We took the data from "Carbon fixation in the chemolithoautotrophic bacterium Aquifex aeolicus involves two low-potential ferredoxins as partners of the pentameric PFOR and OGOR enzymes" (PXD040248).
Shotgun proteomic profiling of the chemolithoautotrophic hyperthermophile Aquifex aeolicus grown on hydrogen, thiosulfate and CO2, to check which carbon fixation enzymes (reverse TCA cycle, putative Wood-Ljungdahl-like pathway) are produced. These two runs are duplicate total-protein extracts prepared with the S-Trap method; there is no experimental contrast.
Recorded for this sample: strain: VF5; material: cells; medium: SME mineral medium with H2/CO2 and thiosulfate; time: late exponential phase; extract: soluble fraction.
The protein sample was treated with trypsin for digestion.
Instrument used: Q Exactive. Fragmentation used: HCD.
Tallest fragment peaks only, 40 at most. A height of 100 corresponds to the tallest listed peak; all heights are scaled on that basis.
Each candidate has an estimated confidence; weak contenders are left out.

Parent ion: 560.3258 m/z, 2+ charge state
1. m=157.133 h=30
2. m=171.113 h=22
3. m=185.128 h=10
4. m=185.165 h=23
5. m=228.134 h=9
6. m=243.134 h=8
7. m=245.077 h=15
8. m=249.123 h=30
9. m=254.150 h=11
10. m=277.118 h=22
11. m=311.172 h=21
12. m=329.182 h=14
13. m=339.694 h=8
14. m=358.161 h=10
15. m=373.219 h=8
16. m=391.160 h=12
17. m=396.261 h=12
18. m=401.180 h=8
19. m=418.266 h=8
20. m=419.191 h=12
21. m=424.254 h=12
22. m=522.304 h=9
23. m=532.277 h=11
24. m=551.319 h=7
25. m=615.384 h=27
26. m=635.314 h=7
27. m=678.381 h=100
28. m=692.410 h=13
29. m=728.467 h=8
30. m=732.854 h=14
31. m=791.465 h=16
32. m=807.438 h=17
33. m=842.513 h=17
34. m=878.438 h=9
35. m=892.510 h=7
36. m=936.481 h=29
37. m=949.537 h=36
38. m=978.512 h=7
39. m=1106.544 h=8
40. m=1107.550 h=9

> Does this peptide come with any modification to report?
Nope.

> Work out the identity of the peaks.
418.27 [y4], 678.38 [y6 +PY], 339.69 [y6^2], 791.47 [y7 +I], 892.51 [y8 +T], 949.54 [y9 +G], 171.11 [b2 +GL], 228.13 [b3 +G], 329.18 [b4 +T], 311.17 [b4-H2O], 424.25 [b5-H2O], 551.32 [p-H2O^2], 419.19 [internal-PYSA], 532.28 [internal-PYSAL]

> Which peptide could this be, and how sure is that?
1. GLGTIPYSALK [99%]
Likely interfering peptide: FENIGAQLVK, 2+, precursor 559.81. Ions: 277.12 [b2], 391.16 [b3], 615.38 [y6], 728.47 [y7], 842.51 [y8]